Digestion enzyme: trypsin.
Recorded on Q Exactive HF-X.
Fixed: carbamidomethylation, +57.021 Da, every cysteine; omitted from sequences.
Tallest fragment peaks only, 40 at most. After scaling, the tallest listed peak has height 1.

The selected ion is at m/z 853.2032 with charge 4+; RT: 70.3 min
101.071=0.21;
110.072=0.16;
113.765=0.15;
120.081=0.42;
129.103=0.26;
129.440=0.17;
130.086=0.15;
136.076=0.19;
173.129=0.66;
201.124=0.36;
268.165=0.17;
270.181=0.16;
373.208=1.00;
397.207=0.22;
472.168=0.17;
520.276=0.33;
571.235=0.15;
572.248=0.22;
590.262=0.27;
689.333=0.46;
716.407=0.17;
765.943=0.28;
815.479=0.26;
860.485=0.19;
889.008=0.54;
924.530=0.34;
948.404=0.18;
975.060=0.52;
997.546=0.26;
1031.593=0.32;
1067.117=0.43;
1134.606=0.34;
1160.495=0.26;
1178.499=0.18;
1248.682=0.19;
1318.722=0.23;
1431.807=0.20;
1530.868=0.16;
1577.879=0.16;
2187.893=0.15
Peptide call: SM[Oxidation]QGGLVGSDETVALTAFVVIALHHGLAVFPEK, 0.99
Modifications: oxidation on M2
Theoretical neutral mass: 3408.7752 Da
Explained intensity: 85%
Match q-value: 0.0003
Neutral mass: 3408.784 Da
Order not shown by the fragments: S1-L6, G8-D10, E11-T12, A22-L23, G26-V29, P31-K33
Peaks accounted for: 101.071 is Imm-Q, 110.072 is Imm-H, 120.081 is Imm-F, 129.103 is y1-H2O, 130.086 is y1-NH3, 173.129 is TV-CO internal, 201.124 is TV internal, 270.181 is GLV internal, 373.208 is y3, 520.276 is y4, 572.248 is b6-H2O, 590.262 is b6, 689.333 is b7, 716.407 is y13(2+), 765.943 is y14(2+), 815.479 is y15(2+), 860.485 is y8, 889.008 is y16(2+), 924.530 is y17(2+), 948.404 is b10, 975.060 is y18(2+), 997.546 is y9, 1031.593 is y19(2+), 1067.117 is y20(2+), 1134.606 is y10, 1160.495 is b12-H2O, 1178.499 is b12, 1318.722 is y12, 1431.807 is y13, 1530.868 is y14